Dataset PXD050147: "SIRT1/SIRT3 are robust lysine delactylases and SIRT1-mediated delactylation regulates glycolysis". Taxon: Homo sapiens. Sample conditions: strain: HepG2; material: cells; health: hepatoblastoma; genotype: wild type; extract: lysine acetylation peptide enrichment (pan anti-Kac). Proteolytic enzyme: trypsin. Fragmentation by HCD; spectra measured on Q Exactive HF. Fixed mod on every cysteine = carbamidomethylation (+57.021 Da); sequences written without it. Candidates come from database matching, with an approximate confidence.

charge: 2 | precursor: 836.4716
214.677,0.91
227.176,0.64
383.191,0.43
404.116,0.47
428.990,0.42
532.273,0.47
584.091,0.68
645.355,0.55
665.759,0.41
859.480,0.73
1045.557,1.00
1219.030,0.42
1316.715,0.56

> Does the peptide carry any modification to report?
Yep: acetylation on K5.

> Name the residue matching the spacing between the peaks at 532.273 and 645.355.
The observed gap, 113.082, agrees with the residue mass of leucine or isoleucine (L/I), 113.084.

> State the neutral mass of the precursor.
Evaluating 2 × (m/z − 1.00728) gives 1670.929 Da.

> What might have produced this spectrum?
LLETK(ac)WTLLQEQK
Probability: 0.99

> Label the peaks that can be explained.
227.176: b2, 532.273: y4, 645.355: y5, 859.480: y7, 1045.557: y8, 1316.715: y10

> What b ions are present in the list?
b2.

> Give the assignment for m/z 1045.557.
The signal at m/z 1045.557 is annotated y8: the last 8 residues (WTLLQEQK), charge 1+.

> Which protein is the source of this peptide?
Keratin, type II cytoskeletal 7 (KRT7, P08729), residues 118 to 130.

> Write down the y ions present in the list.
y4, y5, y7, y8 and y10.